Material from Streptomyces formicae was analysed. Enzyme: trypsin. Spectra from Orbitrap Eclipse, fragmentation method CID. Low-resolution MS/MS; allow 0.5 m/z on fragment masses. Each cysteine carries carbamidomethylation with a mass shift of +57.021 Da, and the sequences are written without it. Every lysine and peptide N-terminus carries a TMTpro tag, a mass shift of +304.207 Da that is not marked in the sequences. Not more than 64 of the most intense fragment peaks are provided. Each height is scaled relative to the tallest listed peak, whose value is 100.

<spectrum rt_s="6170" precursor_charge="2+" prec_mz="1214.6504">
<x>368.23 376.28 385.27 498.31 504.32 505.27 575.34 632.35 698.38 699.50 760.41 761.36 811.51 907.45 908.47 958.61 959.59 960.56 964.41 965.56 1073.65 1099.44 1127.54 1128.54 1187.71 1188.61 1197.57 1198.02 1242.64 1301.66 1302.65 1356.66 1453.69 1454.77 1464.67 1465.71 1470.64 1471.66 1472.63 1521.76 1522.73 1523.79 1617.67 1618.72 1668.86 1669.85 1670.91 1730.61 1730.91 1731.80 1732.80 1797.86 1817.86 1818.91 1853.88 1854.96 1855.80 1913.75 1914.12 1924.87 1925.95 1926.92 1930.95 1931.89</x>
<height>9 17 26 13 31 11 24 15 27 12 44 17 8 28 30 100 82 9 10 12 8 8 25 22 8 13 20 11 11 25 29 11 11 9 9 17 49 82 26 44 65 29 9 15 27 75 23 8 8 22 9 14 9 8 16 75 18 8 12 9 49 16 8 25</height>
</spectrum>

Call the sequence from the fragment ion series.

Precursor neutral mass is 2427.286 Da (m/z 1214.6504, charge state 2+).

y ions read from the C-terminal end; the starting point is water plus a proton (19.018):
y(n) 385.27: +366.25 = an open gap
y(n) 498.31: +113.04 = L/I
y(n) 698.38: +200.07 = tentatively A + E, or L/I + S, or T + V, order unknown
y(n) 811.51: +113.13 = L/I
y(n) 958.61: +147.10 = F
y(n) 1073.65: +115.04 = D
y(n) 1187.71: +114.06 = N
y(n) 1301.66: +113.95 = N
y(n) 1464.67: +163.01 = Y
y(n) 1521.76: +57.09 = G
y(n) 1668.86: +147.10 = F
y(n) 1853.88: +185.02 = tentatively A + N, or G + Q, order unknown
y(n) 1924.87: +70.99 = A
From the end of the y ladder to the whole peptide (MH+): 503.42 = tentatively A + Q, after taking off the terminal +304.21, order unknown

Starting from a proton (1.007), the b series reads from the N-terminus:
b1 376.28: +375.27 = A with the terminal +304.21
b2 504.32: +128.04 = Q
b3 575.34: +71.02 = A
b4 632.35: +57.01 = G
b5 760.41: +128.06 = Q
b6 907.45: +147.04 = F
b7 964.41: +56.96 = G
b8 1127.54: +163.13 = Y
b(n) 1470.64: +343.10 = an open gap
b(n) 1617.67: +147.03 = F
b(n) 1730.91: +113.24 = L/I
b(n) 1817.86: +86.95 = S
b(n) 1930.95: +113.09 = L/I

The steps fix AQAGQFGYNNDFLSLL{366.25}, where a mass stands for residues that they leave open. Leu and Ile weigh the same, so both are written L.

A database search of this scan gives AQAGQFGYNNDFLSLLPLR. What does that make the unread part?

366.25 Da is PLR, whose residues add up to 366.238.
The peptide's calculated mass is 2427.287 Da.

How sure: confident, 99%
Assigned peaks:
y3-NH3	368.23
b1	376.28
y3	385.27
y4	498.31
b2	504.32
b2+i	505.27
b3	575.34
b4	632.35
y6	698.38
y6+i	699.50
b5	760.41
b5+i	761.36
y7	811.51
b6	907.45
y8	958.61
b7	964.41
y9	1073.65
b8	1127.54
b8+i	1128.54
y10	1187.71
y11	1301.66
b11-NH3	1453.69
b11-NH3+i	1454.77
y12	1464.67
b11	1470.64
y13	1521.76
b12	1617.67
y14	1668.86
b13	1730.91
b14	1817.86
b14+i	1818.91
y16	1853.88
y17	1924.87
b15	1930.95